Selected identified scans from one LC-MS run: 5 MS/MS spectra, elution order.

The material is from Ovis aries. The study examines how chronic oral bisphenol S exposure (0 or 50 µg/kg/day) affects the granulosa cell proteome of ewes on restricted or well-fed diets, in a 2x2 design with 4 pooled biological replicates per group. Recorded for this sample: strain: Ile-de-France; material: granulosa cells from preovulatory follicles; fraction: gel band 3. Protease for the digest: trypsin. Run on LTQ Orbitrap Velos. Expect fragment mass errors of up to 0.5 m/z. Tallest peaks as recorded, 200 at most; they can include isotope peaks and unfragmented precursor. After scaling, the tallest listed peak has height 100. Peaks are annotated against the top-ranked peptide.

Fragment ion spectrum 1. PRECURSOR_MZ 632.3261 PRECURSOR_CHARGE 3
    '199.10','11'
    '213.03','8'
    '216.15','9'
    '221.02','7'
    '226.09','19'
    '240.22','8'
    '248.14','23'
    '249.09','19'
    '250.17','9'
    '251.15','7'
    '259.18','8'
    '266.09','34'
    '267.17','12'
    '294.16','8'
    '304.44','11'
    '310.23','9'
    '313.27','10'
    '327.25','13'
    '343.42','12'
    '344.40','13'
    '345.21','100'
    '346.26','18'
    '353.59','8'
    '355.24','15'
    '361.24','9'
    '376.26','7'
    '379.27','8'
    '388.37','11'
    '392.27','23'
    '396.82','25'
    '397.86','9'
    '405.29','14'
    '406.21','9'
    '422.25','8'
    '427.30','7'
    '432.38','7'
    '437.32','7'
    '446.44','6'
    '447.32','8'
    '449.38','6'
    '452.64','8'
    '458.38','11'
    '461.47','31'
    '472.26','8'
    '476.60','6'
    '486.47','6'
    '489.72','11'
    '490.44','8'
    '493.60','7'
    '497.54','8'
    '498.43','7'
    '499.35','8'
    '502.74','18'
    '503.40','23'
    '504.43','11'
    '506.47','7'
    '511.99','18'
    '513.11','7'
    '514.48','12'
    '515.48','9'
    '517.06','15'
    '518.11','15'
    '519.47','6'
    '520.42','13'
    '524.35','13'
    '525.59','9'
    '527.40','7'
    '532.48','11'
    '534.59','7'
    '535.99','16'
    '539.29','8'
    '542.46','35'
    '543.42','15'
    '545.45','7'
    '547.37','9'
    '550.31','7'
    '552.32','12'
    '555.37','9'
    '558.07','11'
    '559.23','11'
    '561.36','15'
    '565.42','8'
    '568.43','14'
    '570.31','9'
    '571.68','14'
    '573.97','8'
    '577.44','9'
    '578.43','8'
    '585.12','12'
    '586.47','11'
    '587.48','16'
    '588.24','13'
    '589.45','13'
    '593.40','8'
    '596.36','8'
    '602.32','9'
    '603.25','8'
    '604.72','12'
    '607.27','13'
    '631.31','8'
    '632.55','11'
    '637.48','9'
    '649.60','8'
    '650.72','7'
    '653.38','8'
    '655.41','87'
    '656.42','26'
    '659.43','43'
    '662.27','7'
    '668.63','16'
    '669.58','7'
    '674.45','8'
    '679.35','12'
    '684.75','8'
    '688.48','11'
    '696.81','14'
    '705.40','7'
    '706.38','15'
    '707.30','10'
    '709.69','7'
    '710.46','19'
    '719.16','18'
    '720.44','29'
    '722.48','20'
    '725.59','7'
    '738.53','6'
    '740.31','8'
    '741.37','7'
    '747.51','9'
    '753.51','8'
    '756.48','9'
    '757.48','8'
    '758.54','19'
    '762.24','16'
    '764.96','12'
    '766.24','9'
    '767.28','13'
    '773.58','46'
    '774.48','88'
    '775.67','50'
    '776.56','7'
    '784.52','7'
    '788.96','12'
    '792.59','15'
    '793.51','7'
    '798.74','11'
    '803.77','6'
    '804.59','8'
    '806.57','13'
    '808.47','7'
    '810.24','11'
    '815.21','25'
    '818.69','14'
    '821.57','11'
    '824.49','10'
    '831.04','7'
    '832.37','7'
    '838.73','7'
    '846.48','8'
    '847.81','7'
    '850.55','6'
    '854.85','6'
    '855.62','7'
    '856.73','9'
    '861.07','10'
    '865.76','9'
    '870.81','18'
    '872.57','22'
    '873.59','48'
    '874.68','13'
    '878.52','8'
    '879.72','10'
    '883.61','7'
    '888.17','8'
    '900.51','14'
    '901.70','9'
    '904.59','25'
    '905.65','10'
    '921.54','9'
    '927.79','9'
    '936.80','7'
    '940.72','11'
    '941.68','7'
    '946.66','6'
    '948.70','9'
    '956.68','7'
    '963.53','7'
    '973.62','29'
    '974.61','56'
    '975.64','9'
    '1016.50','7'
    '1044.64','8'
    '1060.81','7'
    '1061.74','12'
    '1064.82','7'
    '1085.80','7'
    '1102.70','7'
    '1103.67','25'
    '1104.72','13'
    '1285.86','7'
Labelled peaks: 345.21 [y(3)+ +PTK]; 458.38 [y(4)+ +I]; 659.43 [y(6)+ +SN]; 774.48 [y(7)+ +N[Deamidated]]; 873.59 [y(8)+ +V]; 437.32 [y(8)++]; 974.61 [y(9)+ +T]; 879.72 [y(15)++]; 266.09 [b(2)+ +HQ]; 379.27 [b(3)+ +L]; 542.46 [b(4)+ +Y]; 655.41 [b(5)+ +I]; 792.59 [b(6)+ +H]; 921.54 [b(7)+ +E]; 461.47 [b(7)++]; 561.36 [b(9)++ +TV]; 824.49 [b(14)++]; 248.14 [y(2)+ or b(2)-H2O+]; 552.32 [y(10)++ or b(9)-H2O++]; 543.42 [b(4)+ isotope]; 656.42 [b(5)+ isotope]; 775.67 [y(7)+ isotope]; 793.51 [b(6)+ isotope]; 874.68 [y(8)+ isotope]; 975.64 [y(9)+ isotope]
Proposed peptide: HQLYIHETVN[Deamidated]SNIPTK 95%
Formula: C84H131N23O27 | Cleavages seen: 13 of 15 | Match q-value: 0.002

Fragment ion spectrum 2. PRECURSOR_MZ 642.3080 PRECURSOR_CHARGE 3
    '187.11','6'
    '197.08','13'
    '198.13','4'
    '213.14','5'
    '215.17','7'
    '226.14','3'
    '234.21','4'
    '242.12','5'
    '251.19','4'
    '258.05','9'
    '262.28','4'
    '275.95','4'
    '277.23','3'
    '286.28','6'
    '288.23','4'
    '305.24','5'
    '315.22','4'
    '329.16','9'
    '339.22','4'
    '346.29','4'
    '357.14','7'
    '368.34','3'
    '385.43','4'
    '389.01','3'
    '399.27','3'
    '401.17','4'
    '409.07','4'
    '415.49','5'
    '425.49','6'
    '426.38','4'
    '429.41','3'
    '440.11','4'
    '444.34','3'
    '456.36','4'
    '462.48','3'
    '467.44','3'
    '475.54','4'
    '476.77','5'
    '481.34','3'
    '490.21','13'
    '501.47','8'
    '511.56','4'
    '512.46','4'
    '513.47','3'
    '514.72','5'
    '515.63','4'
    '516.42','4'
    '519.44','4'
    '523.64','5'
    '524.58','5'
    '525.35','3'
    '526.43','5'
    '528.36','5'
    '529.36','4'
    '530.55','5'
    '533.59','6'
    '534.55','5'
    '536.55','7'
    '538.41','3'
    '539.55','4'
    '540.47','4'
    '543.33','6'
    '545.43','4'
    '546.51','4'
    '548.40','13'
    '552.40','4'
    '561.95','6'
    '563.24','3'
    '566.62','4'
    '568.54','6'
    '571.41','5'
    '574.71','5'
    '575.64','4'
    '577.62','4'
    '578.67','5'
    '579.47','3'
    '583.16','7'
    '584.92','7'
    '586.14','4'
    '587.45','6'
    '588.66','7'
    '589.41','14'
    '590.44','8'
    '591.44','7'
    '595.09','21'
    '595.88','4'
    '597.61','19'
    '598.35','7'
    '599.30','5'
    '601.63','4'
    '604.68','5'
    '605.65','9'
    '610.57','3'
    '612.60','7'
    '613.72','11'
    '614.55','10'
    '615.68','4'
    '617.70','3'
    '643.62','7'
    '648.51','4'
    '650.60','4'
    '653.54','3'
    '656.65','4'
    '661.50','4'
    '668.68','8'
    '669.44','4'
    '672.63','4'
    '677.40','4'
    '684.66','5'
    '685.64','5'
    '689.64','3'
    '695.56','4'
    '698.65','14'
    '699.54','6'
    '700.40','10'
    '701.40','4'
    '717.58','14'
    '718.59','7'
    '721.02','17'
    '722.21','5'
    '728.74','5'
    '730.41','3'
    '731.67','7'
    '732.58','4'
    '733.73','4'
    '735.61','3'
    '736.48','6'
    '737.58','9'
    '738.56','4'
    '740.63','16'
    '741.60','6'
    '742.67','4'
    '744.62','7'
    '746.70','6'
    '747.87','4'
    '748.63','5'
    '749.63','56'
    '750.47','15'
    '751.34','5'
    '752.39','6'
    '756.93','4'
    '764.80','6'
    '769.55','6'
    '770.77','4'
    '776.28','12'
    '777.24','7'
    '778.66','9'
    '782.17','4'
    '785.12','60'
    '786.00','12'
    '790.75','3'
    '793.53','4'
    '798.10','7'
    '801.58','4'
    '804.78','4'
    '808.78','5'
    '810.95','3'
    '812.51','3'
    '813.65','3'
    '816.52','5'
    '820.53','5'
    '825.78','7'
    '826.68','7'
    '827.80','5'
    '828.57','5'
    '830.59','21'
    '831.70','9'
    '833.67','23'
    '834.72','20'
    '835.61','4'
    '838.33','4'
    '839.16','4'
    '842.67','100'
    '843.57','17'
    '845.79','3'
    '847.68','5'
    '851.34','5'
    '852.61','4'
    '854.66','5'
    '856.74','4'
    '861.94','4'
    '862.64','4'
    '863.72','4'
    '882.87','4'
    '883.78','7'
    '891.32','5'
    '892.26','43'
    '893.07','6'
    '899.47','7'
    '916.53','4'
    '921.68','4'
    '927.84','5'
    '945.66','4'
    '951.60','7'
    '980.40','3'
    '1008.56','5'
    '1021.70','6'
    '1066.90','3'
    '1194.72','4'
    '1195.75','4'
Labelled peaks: 305.24 [y(3)+ +TGK]; 490.21 [y(5)+ +GQ]; 589.41 [y(6)+ +V]; 717.58 [y(7)+ +Q]; 830.59 [y(8)+ +L]; 1194.72 [y(11)+ +PND[Cation:Ca]]; 721.02 [y(13)++ +FV]; 749.63 [y(14)++ +G]; 785.12 [y(15)++ +A]; 842.67 [y(16)++ +D]; 892.26 [y(17)++ +V]; 548.40 [b(11)++]; 668.68 [b(13)++ +LQ]; 700.40 [y(7)-NH3+]; 740.63 [y(14)-H2O++]; 833.67 [y(16)-H2O++]; 701.40 [y(7)-NH3+ isotope]; 831.70 [y(8)+ isotope]
Proposed peptide: AAVDAGFVPNDLQVGQTGK and a calcium ion in place of two protons (+37.947 Da), position not fixed by the fragments 90%

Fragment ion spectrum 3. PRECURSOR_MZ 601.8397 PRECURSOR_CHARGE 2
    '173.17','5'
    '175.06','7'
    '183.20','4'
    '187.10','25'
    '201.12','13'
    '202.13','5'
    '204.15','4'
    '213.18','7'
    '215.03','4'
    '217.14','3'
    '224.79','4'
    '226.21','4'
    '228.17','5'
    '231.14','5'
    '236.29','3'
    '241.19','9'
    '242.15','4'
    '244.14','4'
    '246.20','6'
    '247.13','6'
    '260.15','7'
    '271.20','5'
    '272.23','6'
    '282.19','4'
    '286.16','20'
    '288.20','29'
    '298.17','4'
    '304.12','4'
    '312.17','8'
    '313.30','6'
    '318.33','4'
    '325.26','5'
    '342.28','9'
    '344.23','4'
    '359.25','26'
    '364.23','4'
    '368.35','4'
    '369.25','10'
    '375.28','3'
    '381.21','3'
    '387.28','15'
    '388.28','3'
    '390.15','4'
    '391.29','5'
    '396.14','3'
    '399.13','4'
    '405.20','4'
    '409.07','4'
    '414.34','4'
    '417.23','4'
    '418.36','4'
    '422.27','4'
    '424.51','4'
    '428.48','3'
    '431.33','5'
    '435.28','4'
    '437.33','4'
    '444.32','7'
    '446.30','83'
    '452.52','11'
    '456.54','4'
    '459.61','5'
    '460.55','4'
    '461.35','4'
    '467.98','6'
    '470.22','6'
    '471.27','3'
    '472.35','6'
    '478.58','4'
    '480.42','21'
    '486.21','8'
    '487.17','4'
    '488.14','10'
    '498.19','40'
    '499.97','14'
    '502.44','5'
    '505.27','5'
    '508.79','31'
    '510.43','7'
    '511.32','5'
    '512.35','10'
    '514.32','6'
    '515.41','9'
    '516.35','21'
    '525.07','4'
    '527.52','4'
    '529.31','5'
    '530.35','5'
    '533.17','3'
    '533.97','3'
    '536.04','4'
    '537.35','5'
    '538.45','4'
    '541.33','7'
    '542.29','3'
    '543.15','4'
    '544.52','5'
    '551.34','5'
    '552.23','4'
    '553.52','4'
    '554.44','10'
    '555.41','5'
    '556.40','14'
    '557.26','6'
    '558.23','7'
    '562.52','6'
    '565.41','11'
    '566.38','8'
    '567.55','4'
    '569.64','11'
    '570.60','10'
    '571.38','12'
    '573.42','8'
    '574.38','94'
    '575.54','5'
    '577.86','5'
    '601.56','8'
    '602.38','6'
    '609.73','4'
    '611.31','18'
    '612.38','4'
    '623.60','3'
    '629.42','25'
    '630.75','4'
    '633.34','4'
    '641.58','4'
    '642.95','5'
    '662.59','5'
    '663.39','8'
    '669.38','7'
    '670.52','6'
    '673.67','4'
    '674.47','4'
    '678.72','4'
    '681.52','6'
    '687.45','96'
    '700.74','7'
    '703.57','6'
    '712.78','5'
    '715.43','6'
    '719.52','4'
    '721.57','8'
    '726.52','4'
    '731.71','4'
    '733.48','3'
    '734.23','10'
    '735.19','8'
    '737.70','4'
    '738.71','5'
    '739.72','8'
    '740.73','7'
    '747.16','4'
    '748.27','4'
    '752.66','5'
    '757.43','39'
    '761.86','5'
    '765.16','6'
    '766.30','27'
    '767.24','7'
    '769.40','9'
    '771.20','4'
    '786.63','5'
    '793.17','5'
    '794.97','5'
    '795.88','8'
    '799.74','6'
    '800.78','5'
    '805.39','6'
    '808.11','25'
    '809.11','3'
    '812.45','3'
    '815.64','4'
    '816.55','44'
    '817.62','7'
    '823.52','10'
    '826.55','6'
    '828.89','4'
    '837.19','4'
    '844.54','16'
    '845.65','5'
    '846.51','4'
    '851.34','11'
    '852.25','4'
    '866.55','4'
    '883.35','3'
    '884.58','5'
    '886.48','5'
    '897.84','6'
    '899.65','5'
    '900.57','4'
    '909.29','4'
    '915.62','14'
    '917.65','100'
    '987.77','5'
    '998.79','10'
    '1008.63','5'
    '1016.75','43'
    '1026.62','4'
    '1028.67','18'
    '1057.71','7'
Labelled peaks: 288.20 [y(2)+ +LR]; 359.25 [y(3)+ +A]; 446.30 [y(4)+ +S]; 574.38 [y(5)+ +Q]; 687.45 [y(6)+ +L]; 816.55 [y(7)+ +E]; 917.65 [y(8)+ +T]; 1016.75 [y(9)+ +V]; 508.79 [y(9)++]; 187.10 [b(2)+ +SV]; 286.16 [b(3)+ +V]; 387.28 [b(4)+ +T]; 516.35 [b(5)+ +E]; 629.42 [b(6)+ +L]; 757.43 [b(7)+ +Q]; 844.54 [b(8)+ +S]; 915.62 [b(9)+ +A]; 1028.67 [b(10)+ +L]; 342.28 [y(3)-NH3+]; 556.40 [y(5)-H2O+]; 369.25 [b(4)-H2O+]; 611.31 [b(6)-H2O+]; 388.28 [b(4)+ isotope]; 575.54 [y(5)+ isotope]; 612.38 [b(6)-H2O+ isotope]; 817.62 [y(7)+ isotope]; 845.65 [b(8)+ isotope]
Proposed peptide: SVVTELQSALR 99%
Formula: C51H91N15O18 | Cleavages seen: 9 of 10 | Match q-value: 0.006 | Cleavage: one end was not made by the enzyme

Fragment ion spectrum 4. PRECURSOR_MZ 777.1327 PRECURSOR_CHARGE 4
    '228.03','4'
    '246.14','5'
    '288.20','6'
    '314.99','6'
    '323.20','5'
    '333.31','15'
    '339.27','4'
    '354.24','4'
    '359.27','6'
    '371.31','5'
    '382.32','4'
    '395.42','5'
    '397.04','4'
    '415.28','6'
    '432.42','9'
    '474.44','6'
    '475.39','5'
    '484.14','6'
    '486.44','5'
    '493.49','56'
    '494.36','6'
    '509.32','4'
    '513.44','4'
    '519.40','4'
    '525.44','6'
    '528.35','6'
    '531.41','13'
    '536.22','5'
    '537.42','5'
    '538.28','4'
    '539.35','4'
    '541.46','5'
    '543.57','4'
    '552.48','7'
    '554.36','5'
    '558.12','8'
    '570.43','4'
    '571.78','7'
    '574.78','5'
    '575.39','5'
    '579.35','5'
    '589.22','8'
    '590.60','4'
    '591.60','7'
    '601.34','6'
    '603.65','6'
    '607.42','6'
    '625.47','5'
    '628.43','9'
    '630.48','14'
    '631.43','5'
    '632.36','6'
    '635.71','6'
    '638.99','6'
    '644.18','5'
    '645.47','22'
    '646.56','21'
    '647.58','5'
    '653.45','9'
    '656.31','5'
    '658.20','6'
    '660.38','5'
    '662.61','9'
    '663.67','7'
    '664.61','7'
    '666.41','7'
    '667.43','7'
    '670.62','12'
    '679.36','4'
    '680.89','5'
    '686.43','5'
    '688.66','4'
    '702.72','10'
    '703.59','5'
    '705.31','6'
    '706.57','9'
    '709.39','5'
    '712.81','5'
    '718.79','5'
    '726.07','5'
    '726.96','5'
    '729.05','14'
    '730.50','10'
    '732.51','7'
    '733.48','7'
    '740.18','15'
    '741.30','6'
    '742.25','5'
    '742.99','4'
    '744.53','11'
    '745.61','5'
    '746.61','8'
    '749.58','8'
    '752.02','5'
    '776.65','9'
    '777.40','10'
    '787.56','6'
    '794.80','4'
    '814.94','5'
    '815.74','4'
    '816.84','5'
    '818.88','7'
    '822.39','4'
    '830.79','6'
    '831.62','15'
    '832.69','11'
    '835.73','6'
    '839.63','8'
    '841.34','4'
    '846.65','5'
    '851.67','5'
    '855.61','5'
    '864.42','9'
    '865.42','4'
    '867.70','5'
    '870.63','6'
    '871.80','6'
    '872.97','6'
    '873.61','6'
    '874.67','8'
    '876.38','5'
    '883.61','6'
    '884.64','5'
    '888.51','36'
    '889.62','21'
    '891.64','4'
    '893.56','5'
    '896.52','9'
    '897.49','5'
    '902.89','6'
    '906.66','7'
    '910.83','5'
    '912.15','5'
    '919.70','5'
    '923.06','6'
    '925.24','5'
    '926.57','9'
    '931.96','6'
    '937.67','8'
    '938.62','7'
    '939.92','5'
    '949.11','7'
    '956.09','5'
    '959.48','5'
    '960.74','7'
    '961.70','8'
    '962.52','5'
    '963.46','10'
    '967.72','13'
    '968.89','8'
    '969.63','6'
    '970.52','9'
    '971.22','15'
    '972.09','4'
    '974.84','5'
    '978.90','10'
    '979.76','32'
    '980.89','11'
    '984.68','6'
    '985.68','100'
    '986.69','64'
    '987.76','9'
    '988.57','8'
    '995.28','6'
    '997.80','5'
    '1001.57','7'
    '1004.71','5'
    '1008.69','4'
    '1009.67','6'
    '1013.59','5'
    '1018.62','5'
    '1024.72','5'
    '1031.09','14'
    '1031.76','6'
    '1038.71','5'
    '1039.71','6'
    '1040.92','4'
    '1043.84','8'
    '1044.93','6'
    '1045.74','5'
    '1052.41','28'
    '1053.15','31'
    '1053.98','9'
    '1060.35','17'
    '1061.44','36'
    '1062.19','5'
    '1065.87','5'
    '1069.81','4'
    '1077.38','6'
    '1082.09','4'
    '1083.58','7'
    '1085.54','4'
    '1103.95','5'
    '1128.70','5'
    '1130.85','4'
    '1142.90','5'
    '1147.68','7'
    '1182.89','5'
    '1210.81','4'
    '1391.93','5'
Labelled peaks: 333.31 [y(2)+ +WK]; 432.42 [y(3)+ +V]; 531.41 [y(4)+ +V]; 645.47 [y(5)+ +N]; 744.53 [y(6)+ +V]; 831.62 [y(7)+ +S]; 888.51 [y(8)+ +G]; 985.68 [y(9)+ +P]; 493.49 [y(9)++]; 979.76 [b(17)++]; 1061.44 [b(18)++ +Y]; 628.43 [y(5)-NH3+]; 967.72 [y(9)-H2O+]; 1043.84 [y(18)-H2O++]; 970.52 [b(17)-H2O++]; 745.61 [y(6)+ isotope]; 889.62 [y(8)+ isotope]; 968.89 [y(9)-H2O+ isotope]; 986.69 [y(9)+ isotope]
Proposed peptide: EELDTNKATVVC[Carbamidomethyl]LISDFYPGSVNVVWK with a sodium ion in place of a proton (+21.982 Da); the site is not settled 90%

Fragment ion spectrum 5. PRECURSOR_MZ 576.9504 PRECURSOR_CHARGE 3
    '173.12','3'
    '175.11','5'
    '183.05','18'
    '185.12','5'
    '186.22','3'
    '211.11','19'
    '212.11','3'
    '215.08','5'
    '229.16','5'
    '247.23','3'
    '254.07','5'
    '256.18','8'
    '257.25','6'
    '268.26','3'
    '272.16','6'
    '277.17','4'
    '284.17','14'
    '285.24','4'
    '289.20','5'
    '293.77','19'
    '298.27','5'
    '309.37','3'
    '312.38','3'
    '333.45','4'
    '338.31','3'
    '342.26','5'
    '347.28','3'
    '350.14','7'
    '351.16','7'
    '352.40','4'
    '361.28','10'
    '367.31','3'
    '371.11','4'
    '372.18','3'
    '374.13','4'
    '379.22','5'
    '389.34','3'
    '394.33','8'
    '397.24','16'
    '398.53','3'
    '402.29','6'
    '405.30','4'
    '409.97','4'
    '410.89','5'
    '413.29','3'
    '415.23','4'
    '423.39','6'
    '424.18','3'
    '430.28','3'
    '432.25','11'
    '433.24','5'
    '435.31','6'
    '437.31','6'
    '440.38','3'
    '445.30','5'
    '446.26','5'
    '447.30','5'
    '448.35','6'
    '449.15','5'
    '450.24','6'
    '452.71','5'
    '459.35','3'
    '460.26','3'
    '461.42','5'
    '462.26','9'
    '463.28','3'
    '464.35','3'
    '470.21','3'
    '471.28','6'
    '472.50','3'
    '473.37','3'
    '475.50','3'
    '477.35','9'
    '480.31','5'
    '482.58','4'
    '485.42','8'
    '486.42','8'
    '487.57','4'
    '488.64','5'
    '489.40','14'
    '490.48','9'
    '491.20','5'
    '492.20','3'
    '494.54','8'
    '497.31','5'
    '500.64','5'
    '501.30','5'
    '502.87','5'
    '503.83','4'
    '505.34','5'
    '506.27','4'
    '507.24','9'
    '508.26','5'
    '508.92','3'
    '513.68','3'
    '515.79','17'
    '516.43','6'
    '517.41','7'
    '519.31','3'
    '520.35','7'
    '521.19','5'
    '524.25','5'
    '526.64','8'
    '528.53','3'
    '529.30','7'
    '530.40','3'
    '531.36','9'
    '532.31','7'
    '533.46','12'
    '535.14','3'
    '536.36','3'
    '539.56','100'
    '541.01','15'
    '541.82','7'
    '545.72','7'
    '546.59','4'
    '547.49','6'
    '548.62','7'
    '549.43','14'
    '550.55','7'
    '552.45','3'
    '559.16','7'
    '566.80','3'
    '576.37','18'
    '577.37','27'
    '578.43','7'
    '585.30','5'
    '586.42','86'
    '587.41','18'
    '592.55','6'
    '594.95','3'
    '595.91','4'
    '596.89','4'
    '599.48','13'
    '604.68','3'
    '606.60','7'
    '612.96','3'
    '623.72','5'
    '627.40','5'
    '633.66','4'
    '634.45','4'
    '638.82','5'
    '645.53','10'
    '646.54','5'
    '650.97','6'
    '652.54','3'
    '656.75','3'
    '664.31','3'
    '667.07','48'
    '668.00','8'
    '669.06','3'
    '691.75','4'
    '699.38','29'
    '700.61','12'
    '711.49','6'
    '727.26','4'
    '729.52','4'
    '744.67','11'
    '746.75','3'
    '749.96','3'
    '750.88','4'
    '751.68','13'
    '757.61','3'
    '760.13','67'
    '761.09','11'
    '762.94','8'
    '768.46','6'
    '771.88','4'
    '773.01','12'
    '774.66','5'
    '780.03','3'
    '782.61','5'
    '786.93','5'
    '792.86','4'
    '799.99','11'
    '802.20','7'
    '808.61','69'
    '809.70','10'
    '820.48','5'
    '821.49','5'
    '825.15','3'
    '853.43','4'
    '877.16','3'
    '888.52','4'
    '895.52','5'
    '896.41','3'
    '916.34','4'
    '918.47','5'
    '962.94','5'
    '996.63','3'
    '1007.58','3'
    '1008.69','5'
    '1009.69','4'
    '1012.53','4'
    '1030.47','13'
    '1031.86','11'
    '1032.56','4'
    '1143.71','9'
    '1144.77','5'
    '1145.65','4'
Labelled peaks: 175.11 [y(1)+ +R]; 289.20 [y(2)+ +N]; 402.29 [y(3)+ +L]; 489.40 [y(4)+ +S]; 586.42 [y(5)+ +P]; 293.77 [y(5)++]; 699.38 [y(6)+ +L]; 667.07 [y(11)++]; 760.13 [y(12)++ +W]; 808.61 [y(13)++ +P]; 211.11 [b(2)+ +IP]; 397.24 [b(3)+ +W]; 1030.47 [b(8)+]; 515.79 [b(8)++]; 1143.71 [b(9)+ +L]; 183.05 [a(2)+]; 587.41 [y(5)+ isotope]; 1144.77 [b(9)+ isotope]
Proposed peptide: IPWSDFFDLPSLNR plus a sodium ion in place of a proton (+21.982 Da), site not determined 90%